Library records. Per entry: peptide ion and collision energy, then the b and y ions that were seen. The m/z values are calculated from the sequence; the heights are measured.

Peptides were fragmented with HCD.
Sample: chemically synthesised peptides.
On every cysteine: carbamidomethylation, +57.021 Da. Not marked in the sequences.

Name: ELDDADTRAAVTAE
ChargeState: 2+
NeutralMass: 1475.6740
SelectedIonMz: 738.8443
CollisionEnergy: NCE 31
mz_array: [148.060, 219.098, 243.134, 320.145, 358.161, 419.214, 473.188, 494.223, 529.741, 544.225, 579.275, 717.389, 818.437, 916.401, 933.464, 987.438, 1004.501, 1058.475, 1119.528, 1157.543, 1234.555, 1258.591, 1329.628]
intensity_array: [910, 1000, 270, 500, 60, 90, 70, 110, 200, 50, 70, 70, 410, 150, 400, 120, 250, 560, 240, 820, 730, 250, 50]
ion: ["y1+", "y2+", "b2+", "y3+", "b3+", "y4+", "b4+", "b9++", "b10++", "b5+", "b11++", "y7+", "y8+", "b8+", "y9+", "b9+", "y10+", "b10+", "y11+", "b11+", "y12+", "b12+", "b13+"]

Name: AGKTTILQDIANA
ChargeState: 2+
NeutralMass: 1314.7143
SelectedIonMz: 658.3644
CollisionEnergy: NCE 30
mz_array: [129.066, 204.098, 257.161, 275.135, 343.216, 358.208, 388.219, 407.245, 459.256, 464.759, 503.246, 521.301, 572.340, 631.305, 685.424, 744.389, 813.483, 857.473, 928.510, 1041.594, 1112.631]
intensity_array: [40, 800, 120, 330, 40, 90, 40, 100, 150, 610, 60, 100, 680, 70, 390, 80, 290, 50, 1000, 250, 290]
ion: ["b2+", "y2+", "b3+", "y3+", "b7++", "b4+", "y4+", "b8++", "b5+", "b9++", "y5+", "b10++", "b6+", "y6+", "b7+", "y7+", "b8+", "y8+", "b9+", "b10+", "b11+"]

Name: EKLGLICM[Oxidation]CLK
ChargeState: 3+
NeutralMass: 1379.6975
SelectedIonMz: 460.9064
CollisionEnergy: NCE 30
mz_array: [147.113, 258.145, 260.197, 284.135, 364.150, 371.229, 420.228, 420.692, 428.250, 541.334, 567.263, 626.335, 727.294, 840.378]
intensity_array: [340, 130, 100, 20, 210, 130, 260, 120, 90, 190, 360, 30, 1000, 130]
ion: ["y1+", "b2+", "y2+", "y4++", "y5++", "b3+", "y3+", "y6++", "b4+", "b5+", "y4+", "y10++", "y5+", "y6+"]

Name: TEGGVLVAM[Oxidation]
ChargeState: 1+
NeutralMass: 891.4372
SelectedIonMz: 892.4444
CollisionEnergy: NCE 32
mz_array: [166.053, 231.098, 237.090, 288.119, 336.159, 345.140, 444.209, 449.243, 557.293, 656.361, 662.354, 727.398]
intensity_array: [579, 179, 1000, 95, 284, 337, 769, 242, 505, 147, 32, 42]
ion: ["y1+", "b2+", "y2+", "b3+", "y3+", "b4+", "b5+", "y4+", "b6+", "b7+", "y7+", "b8+"]

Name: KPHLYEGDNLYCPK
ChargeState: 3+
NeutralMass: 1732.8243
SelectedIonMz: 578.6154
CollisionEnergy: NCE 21
mz_array: [147.113, 226.155, 244.166, 284.133, 320.184, 340.675, 363.214, 384.706, 397.697, 404.196, 413.216, 455.210, 470.730, 476.298, 483.721, 527.751, 548.242, 567.260, 584.293, 629.774, 639.361, 665.825, 680.344, 745.840, 754.846, 768.404, 794.387, 825.425, 909.413, 940.452, 966.435, 1054.495, 1167.579]
intensity_array: [10, 220, 110, 20, 30, 40, 20, 100, 50, 130, 30, 20, 150, 40, 20, 350, 30, 1000, 530, 30, 40, 70, 140, 80, 250, 110, 90, 30, 30, 70, 60, 100, 10]
ion: ["y1+", "b2+", "y2+", "y4++", "b5++", "y5++", "b3+", "b6++", "y6++", "y3+", "b7++", "y7++", "b8++", "b4+", "y8++", "b9++", "y9++", "y4+", "b10++", "y10++", "b5+", "b11++", "y5+", "b12++", "y12++", "b6+", "y6+", "b7+", "y7+", "b8+", "y8+", "b9+", "b10+"]

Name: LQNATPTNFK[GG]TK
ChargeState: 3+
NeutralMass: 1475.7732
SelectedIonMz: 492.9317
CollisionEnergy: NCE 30
mz_array: [147.113, 242.150, 248.160, 356.193, 427.230, 475.259, 490.298, 525.783, 528.278, 561.301, 637.367, 682.352, 751.410, 840.421, 852.457, 949.510]
intensity_array: [470, 580, 290, 270, 250, 680, 740, 160, 370, 70, 830, 90, 1000, 50, 380, 710]
ion: ["y1+", "b2+", "y2+", "b3+", "b4+", "y7++", "y3+", "y8++", "b5+", "y9++", "y4+", "y11++", "y5+", "b8+", "y6+", "y7+"]

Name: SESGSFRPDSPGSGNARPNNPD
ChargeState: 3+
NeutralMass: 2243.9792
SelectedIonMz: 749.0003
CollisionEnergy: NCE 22
mz_array: [217.082, 231.098, 304.114, 345.140, 361.135, 448.167, 477.723, 521.239, 525.728, 556.236, 574.254, 598.276, 602.765, 641.792, 646.281, 674.792, 712.337, 731.813, 747.832, 751.337, 767.332, 783.374, 825.883, 845.382, 897.417, 899.417, 942.933, 950.930, 954.439, 963.417, 971.444, 1007.952, 1014.960, 1041.471, 1050.449, 1098.492, 1195.545, 1204.523, 1282.577, 1291.555]
intensity_array: [550, 910, 90, 50, 20, 20, 20, 20, 30, 110, 20, 220, 40, 40, 60, 40, 70, 40, 70, 60, 60, 50, 50, 210, 50, 70, 60, 100, 70, 60, 160, 1000, 830, 30, 100, 30, 10, 10, 10, 10]
ion: ["b2+", "y2+", "b3+", "y3+", "b4+", "b5+", "y9++", "y10++", "b10++", "y5+", "b11++", "y12++", "b12++", "y13++", "b13++", "b14++", "y6+", "b15++", "y15++", "b7+", "b16++", "y7+", "y16++", "b17++", "y8+", "y17++", "y18++", "b19++", "y9+", "b9+", "y19++", "b20++", "y20++", "y10+", "b10+", "y11+", "y12+", "b12+", "y13+", "b13+"]

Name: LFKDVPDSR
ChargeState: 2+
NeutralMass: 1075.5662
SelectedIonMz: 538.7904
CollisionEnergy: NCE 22
mz_array: [175.119, 261.160, 262.151, 389.255, 408.714, 474.231, 482.248, 504.282, 573.299, 603.350, 688.326, 815.430, 816.421, 963.489]
intensity_array: [30, 170, 1000, 70, 990, 410, 340, 160, 210, 350, 520, 530, 480, 10]
ion: ["y1+", "b2+", "y2+", "b3+", "y7++", "y4+", "y8++", "b4+", "y5+", "b5+", "y6+", "b7+", "y7+", "y8+"]

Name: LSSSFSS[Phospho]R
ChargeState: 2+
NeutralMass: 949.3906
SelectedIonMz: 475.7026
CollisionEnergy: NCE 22
mz_array: [175.119, 201.123, 288.155, 288.613, 332.129, 342.117, 375.187, 375.645, 419.161, 429.149, 522.256, 576.218, 663.250, 750.282, 837.314]
intensity_array: [40, 680, 20, 30, 10, 20, 30, 90, 50, 80, 20, 190, 230, 1000, 600]
ion: ["y1+", "b2+", "b3+", "y4++", "y5++", "y2+", "b4+", "y6++", "y7++", "y3+", "b5+", "y4+", "y5+", "y6+", "y7+"]